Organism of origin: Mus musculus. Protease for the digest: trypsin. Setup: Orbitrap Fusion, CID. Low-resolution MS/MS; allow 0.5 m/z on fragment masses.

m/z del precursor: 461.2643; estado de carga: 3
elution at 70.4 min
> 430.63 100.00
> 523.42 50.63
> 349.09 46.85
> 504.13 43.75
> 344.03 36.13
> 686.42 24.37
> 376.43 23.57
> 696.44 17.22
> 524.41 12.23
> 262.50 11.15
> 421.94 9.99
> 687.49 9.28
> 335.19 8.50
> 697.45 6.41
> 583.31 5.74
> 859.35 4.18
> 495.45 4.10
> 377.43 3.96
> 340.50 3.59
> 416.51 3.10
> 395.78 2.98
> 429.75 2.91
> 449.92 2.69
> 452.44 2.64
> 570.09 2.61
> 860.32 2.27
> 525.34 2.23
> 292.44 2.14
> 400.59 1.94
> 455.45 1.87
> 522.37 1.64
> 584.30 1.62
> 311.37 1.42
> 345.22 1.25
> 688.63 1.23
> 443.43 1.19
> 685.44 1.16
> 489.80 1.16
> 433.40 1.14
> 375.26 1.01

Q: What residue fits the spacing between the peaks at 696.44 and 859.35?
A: The spacing of 162.91 matches tyrosine (Y), whose residue mass is 163.06.

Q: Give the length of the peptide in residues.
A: Its length is 10 residues.

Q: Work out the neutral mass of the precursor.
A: 1380.771 Da = 3 × (m/z − 1.00728).

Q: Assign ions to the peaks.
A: [(376.43, "y1"), (523.42, "y2"), (262.50, "y2 2+"), (686.42, "y3"), (344.03, "y3 2+"), (570.09, "y8 2+"), (583.31, "b6"), (292.44, "b6 2+"), (696.44, "b7"), (349.09, "b7 2+"), (859.35, "b8"), (430.63, "b8 2+"), (504.13, "b9 2+"), (377.43, "y1 isotope"), (524.41, "y2 isotope"), (584.30, "b6 isotope"), (687.49, "y3 isotope"), (697.45, "b7 isotope"), (860.32, "b8 isotope")]

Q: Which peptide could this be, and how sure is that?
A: SRPGNALYFK(tmt) (near certain)